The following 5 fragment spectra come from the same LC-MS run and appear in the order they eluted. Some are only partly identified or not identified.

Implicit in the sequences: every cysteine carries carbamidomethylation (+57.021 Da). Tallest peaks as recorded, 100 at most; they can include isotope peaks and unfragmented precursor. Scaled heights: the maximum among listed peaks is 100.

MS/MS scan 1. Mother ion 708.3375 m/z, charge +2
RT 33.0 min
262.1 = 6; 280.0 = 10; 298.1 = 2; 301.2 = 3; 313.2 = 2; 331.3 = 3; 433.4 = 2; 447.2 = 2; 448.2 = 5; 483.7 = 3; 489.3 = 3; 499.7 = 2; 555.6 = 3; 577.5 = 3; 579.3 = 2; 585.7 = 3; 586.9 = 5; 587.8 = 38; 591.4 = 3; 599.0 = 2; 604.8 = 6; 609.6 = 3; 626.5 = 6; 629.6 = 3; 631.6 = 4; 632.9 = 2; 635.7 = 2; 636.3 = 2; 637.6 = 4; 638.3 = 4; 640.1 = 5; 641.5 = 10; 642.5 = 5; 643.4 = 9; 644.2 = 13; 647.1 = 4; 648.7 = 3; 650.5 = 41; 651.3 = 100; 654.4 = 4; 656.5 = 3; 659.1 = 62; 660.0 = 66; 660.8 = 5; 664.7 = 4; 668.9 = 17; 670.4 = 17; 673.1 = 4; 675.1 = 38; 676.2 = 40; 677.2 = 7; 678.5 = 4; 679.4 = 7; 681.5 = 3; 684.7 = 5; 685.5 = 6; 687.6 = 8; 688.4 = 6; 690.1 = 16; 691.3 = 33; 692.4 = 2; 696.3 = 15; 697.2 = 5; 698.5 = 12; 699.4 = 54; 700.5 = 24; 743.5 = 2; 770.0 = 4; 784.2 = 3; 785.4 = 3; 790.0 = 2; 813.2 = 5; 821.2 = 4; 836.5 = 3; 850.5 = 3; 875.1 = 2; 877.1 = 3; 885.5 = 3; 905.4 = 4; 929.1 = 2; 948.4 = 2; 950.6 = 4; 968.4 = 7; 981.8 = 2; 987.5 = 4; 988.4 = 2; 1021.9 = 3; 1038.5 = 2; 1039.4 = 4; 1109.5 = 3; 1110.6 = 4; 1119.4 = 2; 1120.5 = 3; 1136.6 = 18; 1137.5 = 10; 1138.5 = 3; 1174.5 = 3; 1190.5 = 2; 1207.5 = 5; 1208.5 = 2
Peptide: HAAPAPSAKSS(ph)PSK
ID confidence: 35%
Competing matches: HAAPAPSAKS(ph)SPSK (30%); HAAPAPS(ph)AKSSPSK (30%)
Measured neutral mass: 1414.660 Da
Peak identities (best match):
ion	m/z
y3+	331.3
y9+	968.4
y10+	1039.4
y11+	1136.6
y12+	1207.5
b3+	280.0
b5+	448.2
y3-H2O+	313.2
y6-NH3+	696.3
y11-H3PO4+	1038.5
y12-H3PO4+	1109.5
y12-NH3+	1190.5
b3-H2O+	262.1
b11-H3PO4+	987.5
p-H3PO4++	659.1
p-H2O++	699.4
y6-NH3+ isotope	697.2
b11-H3PO4+ isotope	988.4
y11+ isotope	1137.5
y12+ isotope	1208.5

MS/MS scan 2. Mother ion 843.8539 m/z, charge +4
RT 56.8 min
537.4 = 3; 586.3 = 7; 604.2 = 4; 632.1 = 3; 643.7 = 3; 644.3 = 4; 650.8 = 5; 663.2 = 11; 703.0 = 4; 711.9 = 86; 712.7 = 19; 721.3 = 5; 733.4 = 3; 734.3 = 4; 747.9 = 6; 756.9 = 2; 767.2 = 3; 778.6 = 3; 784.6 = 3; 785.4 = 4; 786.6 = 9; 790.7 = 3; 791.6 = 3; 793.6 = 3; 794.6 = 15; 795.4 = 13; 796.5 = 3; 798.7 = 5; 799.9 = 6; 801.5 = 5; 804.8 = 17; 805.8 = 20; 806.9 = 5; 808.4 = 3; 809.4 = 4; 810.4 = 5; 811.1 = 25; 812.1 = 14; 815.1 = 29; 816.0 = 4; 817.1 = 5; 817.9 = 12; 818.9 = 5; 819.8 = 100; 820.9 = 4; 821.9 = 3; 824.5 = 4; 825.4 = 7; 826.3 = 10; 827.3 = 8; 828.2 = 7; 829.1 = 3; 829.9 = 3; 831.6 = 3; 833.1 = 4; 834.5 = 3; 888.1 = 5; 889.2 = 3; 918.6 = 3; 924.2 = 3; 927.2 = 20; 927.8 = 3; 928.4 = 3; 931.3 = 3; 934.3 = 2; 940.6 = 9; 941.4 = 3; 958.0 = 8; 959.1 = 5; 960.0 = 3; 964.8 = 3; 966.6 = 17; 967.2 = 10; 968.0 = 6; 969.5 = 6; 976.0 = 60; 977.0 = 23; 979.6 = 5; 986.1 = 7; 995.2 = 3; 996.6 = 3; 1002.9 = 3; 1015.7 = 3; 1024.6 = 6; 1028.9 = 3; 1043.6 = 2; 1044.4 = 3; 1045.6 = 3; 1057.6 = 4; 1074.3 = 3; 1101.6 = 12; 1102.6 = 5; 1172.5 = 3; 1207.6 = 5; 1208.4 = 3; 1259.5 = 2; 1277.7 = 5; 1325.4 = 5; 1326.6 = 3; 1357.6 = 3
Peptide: SSTEARPGTS(ph)TAGTPDGPEAPPGPDAS(ph)PDASFGK
ID confidence: 30%
Competing matches: SSTEARPGTSTAGT(ph)PDGPEAPPGPDAS(ph)PDASFGK (25%); SSTEARPGT(ph)STAGTPDGPEAPPGPDAS(ph)PDASFGK (15%); SSTEARPGTST(ph)AGTPDGPEAPPGPDAS(ph)PDASFGK (10%); other (20%)
Measured neutral mass: 3371.386 Da
Peak identities (best match):
ion	m/z
y7+	721.3
y14++	711.9
y29+++	966.6
b8+	786.6
b19++	940.6
b20++	976.0
b23++	1101.6
b17-H3PO4++	778.6
b20-H3PO4++	927.2
b27-H3PO4++	1277.7
y13++ or y14-H3PO4++	663.2
b20-H2O++ or b20-NH3++	967.2
p-H3PO4++++	819.8

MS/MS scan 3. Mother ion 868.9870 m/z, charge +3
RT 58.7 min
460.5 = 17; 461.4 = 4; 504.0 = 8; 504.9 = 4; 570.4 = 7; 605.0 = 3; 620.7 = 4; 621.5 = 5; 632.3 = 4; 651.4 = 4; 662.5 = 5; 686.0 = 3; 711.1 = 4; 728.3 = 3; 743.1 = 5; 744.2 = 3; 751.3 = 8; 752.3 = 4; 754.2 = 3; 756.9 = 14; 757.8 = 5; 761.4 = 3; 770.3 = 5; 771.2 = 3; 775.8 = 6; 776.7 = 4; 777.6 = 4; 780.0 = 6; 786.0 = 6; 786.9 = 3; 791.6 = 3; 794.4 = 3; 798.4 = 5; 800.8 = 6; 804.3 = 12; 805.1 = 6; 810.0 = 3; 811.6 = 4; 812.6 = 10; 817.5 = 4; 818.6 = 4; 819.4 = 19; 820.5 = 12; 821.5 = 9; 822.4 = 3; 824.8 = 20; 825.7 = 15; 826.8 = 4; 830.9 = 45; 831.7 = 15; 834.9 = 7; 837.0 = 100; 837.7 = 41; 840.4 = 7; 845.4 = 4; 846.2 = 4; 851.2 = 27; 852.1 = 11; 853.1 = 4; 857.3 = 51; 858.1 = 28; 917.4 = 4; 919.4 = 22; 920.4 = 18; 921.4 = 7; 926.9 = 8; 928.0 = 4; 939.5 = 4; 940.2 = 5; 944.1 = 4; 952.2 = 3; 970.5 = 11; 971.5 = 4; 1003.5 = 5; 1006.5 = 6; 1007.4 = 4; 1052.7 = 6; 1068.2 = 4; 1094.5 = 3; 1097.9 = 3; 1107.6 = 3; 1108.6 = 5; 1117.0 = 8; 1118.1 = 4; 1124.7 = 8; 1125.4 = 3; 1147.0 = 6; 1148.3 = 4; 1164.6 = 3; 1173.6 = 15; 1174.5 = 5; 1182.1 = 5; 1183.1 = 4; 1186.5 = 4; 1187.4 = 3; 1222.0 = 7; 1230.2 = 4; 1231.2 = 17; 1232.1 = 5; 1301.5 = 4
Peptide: ETCS(ph)PVSEGEEFS(ph)SPATNTCGAK
ID confidence: 30%
Competing matches: ETCS(ph)PVSEGEEFSS(ph)PATNTCGAK (25%); ETCS(ph)PVS(ph)EGEEFSSPATNTCGAK (20%); other (25%)
Measured neutral mass: 2603.939 Da
Peak identities (best match):
ion	m/z
y7+	751.3
y9+	919.4
y9++	460.5
y10+	1006.5
y10++	504.0
y11+	1173.6
b6+	754.2
b8+	970.5
y8-H2O+	804.3
b20-H3PO4++	1117.0
y7+ isotope	752.3
y8-H2O+ isotope	805.1
b8+ isotope	971.5
y10+ isotope	1007.4
y11+ isotope	1174.5

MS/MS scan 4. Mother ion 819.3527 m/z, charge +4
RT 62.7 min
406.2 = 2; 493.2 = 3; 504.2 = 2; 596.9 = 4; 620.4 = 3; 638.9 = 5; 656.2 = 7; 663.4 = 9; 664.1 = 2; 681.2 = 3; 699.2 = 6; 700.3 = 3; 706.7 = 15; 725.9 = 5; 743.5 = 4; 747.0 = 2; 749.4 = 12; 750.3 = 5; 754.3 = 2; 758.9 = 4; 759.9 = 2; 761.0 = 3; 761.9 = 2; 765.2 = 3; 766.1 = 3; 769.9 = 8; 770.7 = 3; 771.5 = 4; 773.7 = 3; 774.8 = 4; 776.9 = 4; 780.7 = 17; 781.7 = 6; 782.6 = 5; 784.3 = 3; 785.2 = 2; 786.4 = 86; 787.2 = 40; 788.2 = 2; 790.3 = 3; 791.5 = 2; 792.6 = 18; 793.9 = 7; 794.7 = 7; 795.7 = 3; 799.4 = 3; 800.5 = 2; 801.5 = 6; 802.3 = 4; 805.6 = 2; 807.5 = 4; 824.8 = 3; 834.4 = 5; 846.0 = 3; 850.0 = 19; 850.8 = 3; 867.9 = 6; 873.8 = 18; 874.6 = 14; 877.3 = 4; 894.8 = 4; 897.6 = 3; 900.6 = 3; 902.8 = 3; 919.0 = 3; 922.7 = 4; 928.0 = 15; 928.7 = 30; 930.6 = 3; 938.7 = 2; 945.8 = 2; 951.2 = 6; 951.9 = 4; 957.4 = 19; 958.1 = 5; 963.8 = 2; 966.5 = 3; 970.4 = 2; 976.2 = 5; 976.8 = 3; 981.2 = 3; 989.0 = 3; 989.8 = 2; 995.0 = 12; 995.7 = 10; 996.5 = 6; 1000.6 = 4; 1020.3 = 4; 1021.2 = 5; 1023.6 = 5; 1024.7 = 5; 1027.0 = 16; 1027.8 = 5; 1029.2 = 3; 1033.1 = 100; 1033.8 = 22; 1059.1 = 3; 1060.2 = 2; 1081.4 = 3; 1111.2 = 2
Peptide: KKS(ph)PATPQAKPDGAAGMAAEEEEDEYSGGLC
ID confidence: 65%
Competing matches: KKSPAT(ph)PQAKPDGAAGMAAEEEEDEYSGGLC (30%)
Measured neutral mass: 3273.382 Da
Peak identities (best match):
ion	m/z
y6+	656.2
b7+	790.3
b20+++	663.4
b21+++	706.7
b22+++	749.4
b23+++	792.6
b27+++	957.4
b30+++	1033.1
b17-H2O++	850.0
b7+ isotope	791.5

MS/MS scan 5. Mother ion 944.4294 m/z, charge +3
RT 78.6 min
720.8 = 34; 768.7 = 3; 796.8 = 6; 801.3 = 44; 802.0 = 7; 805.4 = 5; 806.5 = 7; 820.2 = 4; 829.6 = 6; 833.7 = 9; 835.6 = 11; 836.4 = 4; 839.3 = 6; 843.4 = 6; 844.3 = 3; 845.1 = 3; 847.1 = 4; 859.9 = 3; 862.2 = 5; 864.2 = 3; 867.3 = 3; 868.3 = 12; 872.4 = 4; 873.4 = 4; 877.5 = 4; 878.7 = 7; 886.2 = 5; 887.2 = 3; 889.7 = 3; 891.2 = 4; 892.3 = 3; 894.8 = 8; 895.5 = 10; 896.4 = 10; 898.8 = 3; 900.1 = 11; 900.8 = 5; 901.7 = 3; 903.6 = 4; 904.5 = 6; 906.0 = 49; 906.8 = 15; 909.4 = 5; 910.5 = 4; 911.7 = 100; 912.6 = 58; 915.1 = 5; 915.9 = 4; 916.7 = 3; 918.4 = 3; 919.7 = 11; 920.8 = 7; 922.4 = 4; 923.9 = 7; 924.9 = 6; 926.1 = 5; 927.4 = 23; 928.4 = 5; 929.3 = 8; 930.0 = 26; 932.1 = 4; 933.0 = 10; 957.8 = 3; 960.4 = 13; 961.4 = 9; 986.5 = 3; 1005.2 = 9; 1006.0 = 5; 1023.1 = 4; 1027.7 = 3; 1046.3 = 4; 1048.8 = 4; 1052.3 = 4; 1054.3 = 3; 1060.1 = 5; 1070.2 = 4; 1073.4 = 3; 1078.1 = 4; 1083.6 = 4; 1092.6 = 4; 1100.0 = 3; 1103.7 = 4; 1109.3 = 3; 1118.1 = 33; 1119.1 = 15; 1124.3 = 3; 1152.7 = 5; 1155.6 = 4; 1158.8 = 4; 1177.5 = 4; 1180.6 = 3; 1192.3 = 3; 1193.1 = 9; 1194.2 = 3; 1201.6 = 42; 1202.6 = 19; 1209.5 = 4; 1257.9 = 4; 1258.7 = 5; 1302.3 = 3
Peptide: DNSIS(ph)PESDVDTASTISLVTGETERK
ID confidence: 85%
Competing matches: other (15%)
PTMs: phosphorylation on S5; Backbone bonds with an ion: 6 of 25; Measured neutral mass: 2830.266 Da
Peak identities:
ion	m/z
y8+	919.7
y19++	1005.2
y21++	1118.1
y22++	1201.6
y24+++	868.3
b10+	1124.3
b9-H3PO4+	927.4
p-H3PO4+++	911.7
y8+ isotope	920.8
b9-H3PO4+ isotope	928.4

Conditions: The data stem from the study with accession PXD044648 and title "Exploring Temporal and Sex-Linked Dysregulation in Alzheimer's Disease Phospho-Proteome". Taxon: Mus musculus. The enzyme used for digestion was trypsin. Measured on LTQ Orbitrap Elite (CID). Fragment m/z values are accurate only to about 0.5.